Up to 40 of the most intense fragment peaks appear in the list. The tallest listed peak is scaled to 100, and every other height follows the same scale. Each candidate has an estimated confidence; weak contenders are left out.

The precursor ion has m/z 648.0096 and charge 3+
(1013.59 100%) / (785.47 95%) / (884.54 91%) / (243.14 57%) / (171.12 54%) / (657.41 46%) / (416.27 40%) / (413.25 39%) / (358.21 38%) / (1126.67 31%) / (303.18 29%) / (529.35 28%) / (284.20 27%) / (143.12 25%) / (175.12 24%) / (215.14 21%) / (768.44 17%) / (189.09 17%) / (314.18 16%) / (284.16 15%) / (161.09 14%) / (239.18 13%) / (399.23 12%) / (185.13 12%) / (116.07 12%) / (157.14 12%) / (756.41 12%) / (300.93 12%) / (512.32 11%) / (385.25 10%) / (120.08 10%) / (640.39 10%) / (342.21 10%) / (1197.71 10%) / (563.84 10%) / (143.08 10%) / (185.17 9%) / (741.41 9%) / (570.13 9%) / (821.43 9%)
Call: STIEVNDESLLFHVPNK
P(correct): 0.90
Mods: none
Chemical formula: C86H136N22O29
Precursor mass error: +11.6 ppm
Explained intensity: 11%
Cleavages seen: 4 of 16
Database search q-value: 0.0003
Measured neutral mass: 1941.007 Da
Order taken from the database: S1-T2, I3-E4, V5-L11, F12-V14, P15-K17
Matched peaks:
(1013.59 100%) "unknown" / (785.47 95%) "unknown" / (884.54 91%) "unknown" / (243.14 57%) "unknown" / (171.12 54%) "unknown" / (657.41 46%) "unknown" / (416.27 40%) "unknown" / (413.25 39%) "unknown" / (358.21 38%) "y3+" / (1126.67 31%) "unknown" / (303.18 29%) "unknown" / (529.35 28%) "unknown" / (284.20 27%) "unknown" / (143.12 25%) "unknown" / (175.12 24%) "unknown" / (215.14 21%) "unknown" / (768.44 17%) "unknown" / (189.09 17%) "b2+" / (314.18 16%) "unknown" / (284.16 15%) "b3-H2O+" / (161.09 14%) "a2+" / (239.18 13%) "unknown" / (399.23 12%) "unknown" / (185.13 12%) "unknown" / (116.07 12%) "unknown" / (157.14 12%) "unknown" / (756.41 12%) "y13++" / (300.93 12%) "unknown" / (512.32 11%) "unknown" / (385.25 10%) "unknown" / (120.08 10%) "imm. F" / (640.39 10%) "unknown" / (342.21 10%) "unknown" / (1197.71 10%) "unknown" / (563.84 10%) "unknown" / (143.08 10%) "unknown" / (185.17 9%) "unknown" / (741.41 9%) "y6+" / (570.13 9%) "unknown" / (821.43 9%) "unknown"

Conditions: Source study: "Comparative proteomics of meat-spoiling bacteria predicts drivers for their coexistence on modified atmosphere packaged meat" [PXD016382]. Conditions of this sample: material: bacterial cells; medium: meat simulation medium; time: exponential growth phase. Proteins were subjected to digestion with trypsin. The instrument was Q Exactive HF-X, and the fragmentation method was HCD.